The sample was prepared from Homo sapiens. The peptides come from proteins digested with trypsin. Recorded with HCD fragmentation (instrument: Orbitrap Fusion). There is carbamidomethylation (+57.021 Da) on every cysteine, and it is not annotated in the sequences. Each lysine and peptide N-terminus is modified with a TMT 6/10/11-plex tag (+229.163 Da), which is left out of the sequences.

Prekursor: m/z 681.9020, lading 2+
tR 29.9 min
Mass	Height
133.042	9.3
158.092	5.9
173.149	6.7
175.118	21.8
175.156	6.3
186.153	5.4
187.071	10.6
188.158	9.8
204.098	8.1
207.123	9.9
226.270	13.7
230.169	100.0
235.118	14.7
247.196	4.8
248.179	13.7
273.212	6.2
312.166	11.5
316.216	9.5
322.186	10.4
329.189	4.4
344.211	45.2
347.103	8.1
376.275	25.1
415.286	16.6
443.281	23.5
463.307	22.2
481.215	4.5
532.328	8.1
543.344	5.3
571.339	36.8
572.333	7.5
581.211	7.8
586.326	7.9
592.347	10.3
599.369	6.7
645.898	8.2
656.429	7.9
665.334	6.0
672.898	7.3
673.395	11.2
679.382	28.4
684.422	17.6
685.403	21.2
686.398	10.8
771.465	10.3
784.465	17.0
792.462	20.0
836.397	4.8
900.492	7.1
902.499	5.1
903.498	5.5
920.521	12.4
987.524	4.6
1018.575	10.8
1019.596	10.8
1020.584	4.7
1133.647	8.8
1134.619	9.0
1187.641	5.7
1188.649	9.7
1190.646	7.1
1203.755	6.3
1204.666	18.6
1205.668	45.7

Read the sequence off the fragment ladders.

With a charge of 2+, the precursor at m/z 681.9020 amounts to 1361.789 Da as a neutral molecule.

y ladder from the C-terminus, baseline water + proton = 19.018:
y1 376.275: +357.257 = K(+229.16)
y2 463.307: +87.032 = S
y3 592.347: +129.040 = E
y4 679.382: +87.035 = S
y5 792.462: +113.080 = L/I
y6 920.521: +128.059 = Q
y7 1019.596: +99.075 = V
Difference between MH+ and the last y ion: 343.20 = N with the terminal +229.16

The b series goes from the N-terminus, and its starting value is a proton (1.007):
b1 344.211: +343.204 = N with the terminal +229.16
b2 443.281: +99.070 = V
b3 571.339: +128.058 = Q
b4 684.422: +113.083 = L/I
b5 771.465: +87.043 = S
b6 900.492: +129.027 = E
b7 987.524: +87.032 = S
Subtracting water and the last b ion from MH+: 357.26 = K(+229.16)

So the match is NVQLSESK, and its mass works out to 1361.792 Da. These steps cannot tell L from I.

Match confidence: firm, 99%
Assigned peaks:
  230.169 cleaved tag
  316.216 a1
  344.211 b1
  376.275 y1
  415.286 a2
  443.281 b2
  463.307 y2
  543.344 a3
  571.339 b3
  592.347 y3
  656.429 a4
  672.898 precursor-18^2+
  673.395 precursor-17^2+
  679.382 y4
  684.422 b4
  771.465 b5
  792.462 y5
  900.492 b6
  902.499 y6-18
  903.498 y6-17
  920.521 y6
  987.524 b7
  1019.596 y7